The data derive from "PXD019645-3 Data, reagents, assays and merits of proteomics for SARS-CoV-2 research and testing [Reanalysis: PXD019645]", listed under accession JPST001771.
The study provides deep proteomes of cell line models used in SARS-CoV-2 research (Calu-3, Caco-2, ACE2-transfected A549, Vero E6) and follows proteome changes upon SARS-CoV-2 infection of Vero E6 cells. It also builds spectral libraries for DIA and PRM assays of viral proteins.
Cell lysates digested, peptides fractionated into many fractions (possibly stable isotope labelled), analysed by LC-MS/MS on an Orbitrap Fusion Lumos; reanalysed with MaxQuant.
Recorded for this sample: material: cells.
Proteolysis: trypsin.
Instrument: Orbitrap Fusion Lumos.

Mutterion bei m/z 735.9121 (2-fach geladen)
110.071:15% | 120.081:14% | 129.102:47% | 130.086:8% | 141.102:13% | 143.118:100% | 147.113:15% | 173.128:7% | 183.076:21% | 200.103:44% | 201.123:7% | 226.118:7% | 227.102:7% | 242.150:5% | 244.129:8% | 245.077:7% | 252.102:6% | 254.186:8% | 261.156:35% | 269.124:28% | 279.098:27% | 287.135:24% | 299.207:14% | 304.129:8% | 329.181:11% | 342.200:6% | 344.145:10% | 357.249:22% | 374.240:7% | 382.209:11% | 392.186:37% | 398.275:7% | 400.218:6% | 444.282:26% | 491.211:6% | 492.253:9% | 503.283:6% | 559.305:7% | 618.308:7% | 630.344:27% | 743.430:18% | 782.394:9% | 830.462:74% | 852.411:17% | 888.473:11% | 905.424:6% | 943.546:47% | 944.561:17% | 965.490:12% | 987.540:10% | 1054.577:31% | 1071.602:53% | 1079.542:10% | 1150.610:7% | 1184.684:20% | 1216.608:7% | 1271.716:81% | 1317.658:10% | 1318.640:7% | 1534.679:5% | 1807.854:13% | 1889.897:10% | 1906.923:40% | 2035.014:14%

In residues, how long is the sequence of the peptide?
Peptide length = 14 residues.

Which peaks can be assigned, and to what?
y1: 147.113
y3: 357.249
y4: 444.282
y5: 559.305
y6: 630.344
y7: 743.430
y8: 830.462
y9: 943.546
y10: 1071.602
y11: 1184.684
y12: 1271.716
b2: 200.103
b3: 287.135
b4: 400.218
y1-H2O: 129.102
y1-NH3: 130.086
y10-NH3: 1054.577
b2-NH3: 183.076
b3-H2O: 269.124
b4-H2O: 382.209
SL-CO internal: 173.128
SL internal: 201.123
LQ internal: 242.150
QSL internal: 329.181

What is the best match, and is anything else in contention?
AQSLQLSLADSPLK (0.99)

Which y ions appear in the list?
y1, y3, y4, y5, y6, y7, y8, y9, y10, y11 and y12.

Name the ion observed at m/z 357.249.
Ion y3 is the peak at m/z 357.249: the last 3 residues (PLK), charge 1+.

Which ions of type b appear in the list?
b2, b3 and b4.